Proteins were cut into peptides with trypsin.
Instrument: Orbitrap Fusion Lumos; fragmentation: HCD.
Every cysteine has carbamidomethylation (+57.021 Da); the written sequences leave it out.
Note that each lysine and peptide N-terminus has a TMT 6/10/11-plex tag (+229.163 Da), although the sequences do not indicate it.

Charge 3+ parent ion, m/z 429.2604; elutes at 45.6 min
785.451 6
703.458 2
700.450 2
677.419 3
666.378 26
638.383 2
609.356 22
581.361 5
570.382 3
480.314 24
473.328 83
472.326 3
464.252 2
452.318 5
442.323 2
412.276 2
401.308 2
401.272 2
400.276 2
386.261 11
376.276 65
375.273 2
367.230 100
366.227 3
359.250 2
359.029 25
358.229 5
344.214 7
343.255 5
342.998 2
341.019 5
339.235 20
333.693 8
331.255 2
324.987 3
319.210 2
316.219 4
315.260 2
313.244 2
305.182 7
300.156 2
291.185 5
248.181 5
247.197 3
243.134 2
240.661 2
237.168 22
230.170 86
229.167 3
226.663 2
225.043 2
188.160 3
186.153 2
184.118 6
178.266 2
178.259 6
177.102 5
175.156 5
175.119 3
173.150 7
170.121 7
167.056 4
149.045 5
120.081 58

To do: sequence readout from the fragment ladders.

The uncharged mass of the precursor at m/z 429.2604 (3+) is 1284.759 Da.

y ladder from the C-terminus, baseline water + proton = 19.018:
y1 376.276: +357.258 = K(+229.16)
y2 473.328: +97.052 = P
y4 677.419: +204.091 = tentatively F + G, order unknown
Difference between MH+ and the last y ion: 608.35 = a gap (residues unknown)

The b-ion series, read from the N-terminus, with a start of 1.007 (one proton):
b1 367.230: +366.223 = H with the terminal +229.16
b2 480.314: +113.084 = L/I
b3 609.356: +129.042 = E
b4 666.378: +57.022 = G
Final b -> MH+ less water: 601.38 = a gap (residues unknown)

b 666.378 plus y 473.328 differs from the neutral mass plus two protons by 147.07 = F

HLEGFPK matches; calculated mass 1284.760 Da. Caveat: nothing in these steps tells L from I.

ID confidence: 99%
Fragment assignments: 376.276 [y1] | 473.328 [y2] | 237.168 [y2²⁺] | 677.419 [y4] | 367.230 [b1] | 184.118 [b1²⁺] | 480.314 [b2] | 240.661 [b2²⁺] | 609.356 [b3] | 305.182 [b3²⁺] | 666.378 [b4] | 333.693 [b4²⁺] | 359.250 [y1-NH3] | 339.235 [a1] | 452.318 [a2] | 581.361 [a3] | 638.383 [a4] | 243.134 [int LE] | 300.156 [int LEG] | 120.081 [imm F] | 230.170 [tag ion]